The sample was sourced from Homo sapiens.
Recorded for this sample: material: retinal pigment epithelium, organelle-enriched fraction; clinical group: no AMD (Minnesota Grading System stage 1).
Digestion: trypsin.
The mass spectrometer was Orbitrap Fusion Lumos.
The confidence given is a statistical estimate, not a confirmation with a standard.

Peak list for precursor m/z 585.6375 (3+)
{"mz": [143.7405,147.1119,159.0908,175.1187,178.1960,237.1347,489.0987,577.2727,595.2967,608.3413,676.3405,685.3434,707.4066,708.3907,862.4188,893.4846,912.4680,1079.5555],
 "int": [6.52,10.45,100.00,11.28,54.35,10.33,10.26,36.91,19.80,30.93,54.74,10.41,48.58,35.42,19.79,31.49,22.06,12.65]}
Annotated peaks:
ion	m/z
y1	147.1119
y5	608.3413
y6	707.4066
y7	893.4846
y8	1079.5555
b2	237.1347
b6	577.2727
b7	676.3405
b8	862.4188
imm(W)	159.0908
Candidates:
1. VHGDPAVWWVSQFVK [confident]
Formula: C85H119N21O20
Monoisotopic mass: 1753.8940 Da
Precursor mass error: -1.9 ppm
Explained intensity: 68%
Bond coverage: 7 of 14
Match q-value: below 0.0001
Source protein: Alpha-(1,6)-fucosyltransferase (FUT8, Q9BYC5)
Position in protein: 319-333
Species: Homo sapiens
Observed mass: 1753.891 Da